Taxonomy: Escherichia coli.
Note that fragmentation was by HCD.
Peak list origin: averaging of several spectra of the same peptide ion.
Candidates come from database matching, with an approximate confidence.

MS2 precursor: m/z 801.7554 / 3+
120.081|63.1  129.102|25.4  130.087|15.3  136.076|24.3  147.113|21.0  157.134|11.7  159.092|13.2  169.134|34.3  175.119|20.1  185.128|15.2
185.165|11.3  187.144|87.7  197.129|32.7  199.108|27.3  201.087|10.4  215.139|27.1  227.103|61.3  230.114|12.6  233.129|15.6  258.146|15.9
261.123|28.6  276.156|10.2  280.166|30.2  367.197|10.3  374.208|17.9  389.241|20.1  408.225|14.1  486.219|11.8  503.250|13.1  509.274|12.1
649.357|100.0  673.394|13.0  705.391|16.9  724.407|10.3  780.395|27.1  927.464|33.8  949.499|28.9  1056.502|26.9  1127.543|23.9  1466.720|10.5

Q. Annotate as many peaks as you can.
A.
147.113 → y1+ +K
276.156 → y2+ +E
389.241 → y3+ +L
649.357 → y5+ +PY
780.395 → y6+ +M
927.464 → y7+ +F
1056.502 → y8+ +E
1127.543 → y9+ +A
1466.720 → y12+ +PEL
215.139 → b2+ +TI
129.102 → y1-H2O+
130.087 → y1-NH3+
258.146 → y2-H2O+
197.129 → b2-H2O+
187.144 → a2+
157.134 → internal-LA-CO
185.128 → internal-LA
199.108 → internal-PE-CO
201.087 → internal-AE
227.103 → internal-PE
230.114 → internal-TQ
233.129 → internal-PY-CO
261.123 → internal-PY
374.208 → internal-PYL
503.250 → internal-PYLE
120.081 → F immonium
136.076 → Y immonium

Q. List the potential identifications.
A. TIPVTQPSLPELAEFMPYLEK
Posterior probability: 0.99

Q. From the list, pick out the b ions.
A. b2.

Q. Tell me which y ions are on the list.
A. y1, y2, y3, y5, y6, y7, y8, y9 and y12.